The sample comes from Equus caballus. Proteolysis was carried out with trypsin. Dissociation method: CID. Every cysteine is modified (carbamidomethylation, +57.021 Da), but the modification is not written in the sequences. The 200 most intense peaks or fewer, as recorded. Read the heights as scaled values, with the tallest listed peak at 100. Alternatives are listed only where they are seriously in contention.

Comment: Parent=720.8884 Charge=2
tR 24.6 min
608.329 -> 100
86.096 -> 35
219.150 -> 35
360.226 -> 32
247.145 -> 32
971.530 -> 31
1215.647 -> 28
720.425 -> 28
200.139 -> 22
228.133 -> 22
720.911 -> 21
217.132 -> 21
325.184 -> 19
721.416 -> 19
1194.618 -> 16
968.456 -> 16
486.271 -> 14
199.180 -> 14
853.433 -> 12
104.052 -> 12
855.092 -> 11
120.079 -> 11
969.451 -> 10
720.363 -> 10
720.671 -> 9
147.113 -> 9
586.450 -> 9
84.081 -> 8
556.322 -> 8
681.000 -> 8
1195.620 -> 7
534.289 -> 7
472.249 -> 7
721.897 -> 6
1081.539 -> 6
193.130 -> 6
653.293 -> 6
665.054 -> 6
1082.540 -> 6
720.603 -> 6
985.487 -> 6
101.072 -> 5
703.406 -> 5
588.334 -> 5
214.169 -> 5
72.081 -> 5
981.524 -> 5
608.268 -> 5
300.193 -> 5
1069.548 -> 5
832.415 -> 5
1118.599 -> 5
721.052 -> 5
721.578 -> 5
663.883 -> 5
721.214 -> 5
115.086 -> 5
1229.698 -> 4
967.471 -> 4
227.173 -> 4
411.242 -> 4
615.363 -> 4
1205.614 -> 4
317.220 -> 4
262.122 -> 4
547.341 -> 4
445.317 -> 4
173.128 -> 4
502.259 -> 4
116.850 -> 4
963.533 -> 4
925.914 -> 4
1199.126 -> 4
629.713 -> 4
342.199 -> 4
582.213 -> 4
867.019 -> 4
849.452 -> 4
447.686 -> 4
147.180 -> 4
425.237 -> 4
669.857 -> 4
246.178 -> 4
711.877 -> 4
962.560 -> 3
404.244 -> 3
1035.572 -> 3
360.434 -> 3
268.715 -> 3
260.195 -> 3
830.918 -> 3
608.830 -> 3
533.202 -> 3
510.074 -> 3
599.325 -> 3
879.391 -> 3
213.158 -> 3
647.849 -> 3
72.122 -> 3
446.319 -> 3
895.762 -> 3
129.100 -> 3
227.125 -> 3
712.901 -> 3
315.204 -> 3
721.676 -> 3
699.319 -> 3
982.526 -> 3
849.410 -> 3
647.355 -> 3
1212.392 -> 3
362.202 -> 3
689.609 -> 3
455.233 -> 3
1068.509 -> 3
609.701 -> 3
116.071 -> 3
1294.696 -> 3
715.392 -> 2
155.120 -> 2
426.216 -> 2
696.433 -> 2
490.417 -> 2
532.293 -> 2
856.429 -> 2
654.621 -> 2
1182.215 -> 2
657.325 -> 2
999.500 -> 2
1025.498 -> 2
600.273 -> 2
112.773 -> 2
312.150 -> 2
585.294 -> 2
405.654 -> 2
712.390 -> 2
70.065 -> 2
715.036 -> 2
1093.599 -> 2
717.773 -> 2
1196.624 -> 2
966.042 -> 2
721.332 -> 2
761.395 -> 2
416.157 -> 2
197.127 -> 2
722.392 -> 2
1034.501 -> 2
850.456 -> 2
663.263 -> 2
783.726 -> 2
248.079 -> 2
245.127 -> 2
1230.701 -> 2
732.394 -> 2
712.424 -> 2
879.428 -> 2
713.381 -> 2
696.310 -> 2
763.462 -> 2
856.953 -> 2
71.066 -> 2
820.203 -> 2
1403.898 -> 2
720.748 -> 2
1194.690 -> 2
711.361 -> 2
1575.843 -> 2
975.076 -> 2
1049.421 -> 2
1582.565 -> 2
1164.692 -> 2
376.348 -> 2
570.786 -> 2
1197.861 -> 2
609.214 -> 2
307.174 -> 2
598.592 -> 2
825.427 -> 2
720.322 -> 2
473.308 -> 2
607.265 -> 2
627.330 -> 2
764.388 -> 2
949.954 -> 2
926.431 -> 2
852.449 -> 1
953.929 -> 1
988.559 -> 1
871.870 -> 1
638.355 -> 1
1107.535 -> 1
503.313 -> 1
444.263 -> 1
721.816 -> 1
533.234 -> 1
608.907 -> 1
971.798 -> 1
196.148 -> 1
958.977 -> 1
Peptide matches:
#1 FVILDTDDYVLK	probable
Mods: none | Formula: C68H105N13O21 | Backbone bonds with an ion: 7 of 11 | Taxon: Equus caballus | Stretches of unproven order: T6-V10
Peak annotations: imm V 72.081 | imm K-NH3 84.081 | imm L/I 86.096 | imm F 120.079 | y1-H2O 129.100 | y1 147.113 | a2 219.150 | b2 247.145 | y2 260.195 | internal-ILD 342.199 | b3 360.226 | a4 445.317 | b4 473.308 | b5 588.334 | y11-H2O++ 638.355 | y11++ 647.355 | precursor-H2O++ 711.877 | y7 853.433 | y8 968.456 | y8 13C 969.451 | y9 1081.539 | y9 13C 1082.540 | y10 1194.618 | y10 13C 1195.620 | y10 13C2 1196.624